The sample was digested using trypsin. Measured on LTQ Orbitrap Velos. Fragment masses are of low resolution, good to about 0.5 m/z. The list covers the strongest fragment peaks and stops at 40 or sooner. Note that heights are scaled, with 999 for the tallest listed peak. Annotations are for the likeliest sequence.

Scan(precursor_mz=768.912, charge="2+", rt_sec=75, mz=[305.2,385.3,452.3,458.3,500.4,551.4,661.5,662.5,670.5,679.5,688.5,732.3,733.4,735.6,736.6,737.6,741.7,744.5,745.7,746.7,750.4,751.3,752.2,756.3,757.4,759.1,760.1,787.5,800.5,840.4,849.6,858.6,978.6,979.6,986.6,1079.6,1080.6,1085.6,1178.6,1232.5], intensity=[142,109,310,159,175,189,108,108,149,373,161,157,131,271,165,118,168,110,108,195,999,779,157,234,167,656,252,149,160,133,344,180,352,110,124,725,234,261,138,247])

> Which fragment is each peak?
m/z 305.2: y3+
m/z 452.3: y4+
m/z 551.4: y5+
m/z 679.5: y6+
m/z 750.4: y7+
m/z 849.6: y8+
m/z 978.6: y9+
m/z 1079.6: y10+
m/z 1178.6: y11+
m/z 458.3: b5+
m/z 688.5: b7+
m/z 787.5: b8+
m/z 858.6: b9+
m/z 986.6: b10+
m/z 1085.6: b11+
m/z 661.5: y6-H2O+
m/z 670.5: b7-H2O+
m/z 840.4: b9-H2O+
m/z 979.6: y9+ 13C
m/z 1080.6: y10+ 13C

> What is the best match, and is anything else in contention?
1) LSSAVTEVAQVFGTK - 99%

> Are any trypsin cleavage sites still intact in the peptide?
No missed sites.

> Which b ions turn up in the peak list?
b5, b7, b8, b9, b10 and b11.